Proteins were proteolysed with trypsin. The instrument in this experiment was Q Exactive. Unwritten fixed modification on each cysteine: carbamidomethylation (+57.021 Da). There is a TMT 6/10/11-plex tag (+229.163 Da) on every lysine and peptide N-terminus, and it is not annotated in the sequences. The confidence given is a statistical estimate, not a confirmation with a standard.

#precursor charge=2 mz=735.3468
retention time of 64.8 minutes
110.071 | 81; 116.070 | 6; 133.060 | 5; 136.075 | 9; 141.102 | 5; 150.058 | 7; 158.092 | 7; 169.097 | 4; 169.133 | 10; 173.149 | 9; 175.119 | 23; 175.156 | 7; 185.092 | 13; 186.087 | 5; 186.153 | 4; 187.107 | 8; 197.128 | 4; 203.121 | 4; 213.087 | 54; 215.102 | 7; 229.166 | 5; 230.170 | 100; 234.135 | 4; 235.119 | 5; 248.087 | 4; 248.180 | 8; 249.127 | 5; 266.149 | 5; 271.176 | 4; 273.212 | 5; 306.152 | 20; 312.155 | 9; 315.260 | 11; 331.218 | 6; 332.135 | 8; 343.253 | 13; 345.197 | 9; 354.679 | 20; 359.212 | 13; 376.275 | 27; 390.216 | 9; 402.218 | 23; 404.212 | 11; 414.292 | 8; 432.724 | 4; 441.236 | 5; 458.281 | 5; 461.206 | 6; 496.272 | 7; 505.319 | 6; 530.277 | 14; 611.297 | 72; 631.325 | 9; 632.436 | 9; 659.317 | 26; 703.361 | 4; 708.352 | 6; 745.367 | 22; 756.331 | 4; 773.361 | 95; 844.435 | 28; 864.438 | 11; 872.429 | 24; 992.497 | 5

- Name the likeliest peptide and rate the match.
  GDQENVHPDVM
How sure: firm, 99%

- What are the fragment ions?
  110.071,imm(H)
150.058,y1
230.170,tag ion
249.127,y2
312.155,int. PDV
402.218,b2
461.206,y4
530.277,b3
631.325,a4
659.317,b4
745.367,a5
756.331,b5-17
773.361,b5
844.435,a6
872.429,b6

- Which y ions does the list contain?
  y1, y2 and y4.